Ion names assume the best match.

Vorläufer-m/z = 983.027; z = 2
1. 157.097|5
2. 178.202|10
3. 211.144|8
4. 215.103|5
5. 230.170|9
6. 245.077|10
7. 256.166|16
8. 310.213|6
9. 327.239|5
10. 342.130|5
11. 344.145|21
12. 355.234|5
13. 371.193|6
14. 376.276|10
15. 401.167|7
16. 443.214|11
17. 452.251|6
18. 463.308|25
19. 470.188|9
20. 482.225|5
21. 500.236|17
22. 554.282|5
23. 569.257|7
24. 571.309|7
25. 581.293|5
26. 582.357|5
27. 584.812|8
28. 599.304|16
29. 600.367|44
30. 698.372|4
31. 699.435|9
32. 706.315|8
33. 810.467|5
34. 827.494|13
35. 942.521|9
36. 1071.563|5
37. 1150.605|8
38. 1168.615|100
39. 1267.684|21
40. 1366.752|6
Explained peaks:
b2 157.097
int VD 215.103
cleaved tag 230.170
int DE 245.077
b3 256.166
a4 327.239
int PED 342.130
int VDE 344.145
b4 355.234
int GVVD 371.193
y1 376.276
int VVDE 443.214
b5-H2O 452.251
y2 463.308
int PEDQ 470.188
int PEDQV 569.257
a6 571.309
b6-H2O 581.293
y3-H2O 582.357
y8²⁺ 584.812
b6 599.304
y3 600.367
b7 698.372
y4 699.435
int PEDQVH 706.315
y5-NH3 810.467
y5 827.494
y6 942.521
y7 1071.563
y8-H2O 1150.605
y8 1168.615
y9 1267.684
y10 1366.752
Likeliest peptide: VGVVDEVVPEDQVHSK(+229.16)
Reliability: 99%
Intensity explained: 88% | Bonds covered: 13 of 15 | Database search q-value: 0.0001 | Protein match: Enoyl-CoA delta isomerase 1, mitochondrial (Eci1, P42125) | Position in protein: 207-222 | Protein's organism: Mus musculus | Observed mass: 1964.039 Da | Stretches of unproven order: V1-G2, D5-E6

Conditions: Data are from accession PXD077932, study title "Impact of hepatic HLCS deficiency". The material is from Mus musculus. The sample: run type: fraction series; material: liver; genotype: Hlcs floxed; time: 24 h fasted; tmt mix: eGFP-injected control and iCre-injected Hlcs liver knockout; fraction: 4. Proteolytic enzyme: trypsin. Setup: Orbitrap Fusion Lumos, HCD.